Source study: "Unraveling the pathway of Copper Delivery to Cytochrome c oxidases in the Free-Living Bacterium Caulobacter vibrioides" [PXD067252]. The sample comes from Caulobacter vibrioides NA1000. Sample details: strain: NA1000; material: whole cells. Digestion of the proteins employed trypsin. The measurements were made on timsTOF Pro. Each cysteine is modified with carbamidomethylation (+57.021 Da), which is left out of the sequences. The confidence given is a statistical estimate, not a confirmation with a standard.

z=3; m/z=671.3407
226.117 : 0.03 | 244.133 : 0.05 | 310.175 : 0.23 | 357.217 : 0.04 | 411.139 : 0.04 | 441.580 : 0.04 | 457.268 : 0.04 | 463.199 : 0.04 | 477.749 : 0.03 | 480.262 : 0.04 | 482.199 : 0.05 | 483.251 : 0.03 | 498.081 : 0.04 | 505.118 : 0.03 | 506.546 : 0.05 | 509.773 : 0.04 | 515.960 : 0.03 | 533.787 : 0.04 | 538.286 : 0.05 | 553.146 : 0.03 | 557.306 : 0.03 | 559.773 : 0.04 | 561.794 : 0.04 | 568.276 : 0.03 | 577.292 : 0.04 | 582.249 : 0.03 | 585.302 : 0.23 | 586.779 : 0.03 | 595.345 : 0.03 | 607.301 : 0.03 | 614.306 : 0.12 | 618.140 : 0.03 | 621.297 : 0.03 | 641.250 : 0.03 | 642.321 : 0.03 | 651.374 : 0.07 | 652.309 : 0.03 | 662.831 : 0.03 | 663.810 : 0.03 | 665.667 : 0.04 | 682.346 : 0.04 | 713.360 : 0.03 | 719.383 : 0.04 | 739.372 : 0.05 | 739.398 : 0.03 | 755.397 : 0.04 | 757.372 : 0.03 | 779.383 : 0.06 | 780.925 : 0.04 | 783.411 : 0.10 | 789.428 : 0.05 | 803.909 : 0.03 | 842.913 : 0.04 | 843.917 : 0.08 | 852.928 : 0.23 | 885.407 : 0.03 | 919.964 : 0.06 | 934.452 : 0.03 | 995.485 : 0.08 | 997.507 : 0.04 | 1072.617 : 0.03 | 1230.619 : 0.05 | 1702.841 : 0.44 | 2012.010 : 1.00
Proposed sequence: ADRIEPTPDGTAHILDYK
Confidence: 90%
Modified residues: none | Calculated monoisotopic mass: 2011.0011 Da | Matched intensity: 52% | Species: Caulobacter vibrioides | Measured neutral mass: 2011.000 Da
Labelled peaks:
y2 310.175
y4 538.286
y5 651.374
b5 585.302
b6 682.346
b7 783.411
b9 995.485
b16 1702.841
b5-17 568.276
b16-18^2 842.913
a5 557.306
precursor-17^3 665.667
precursor 2012.010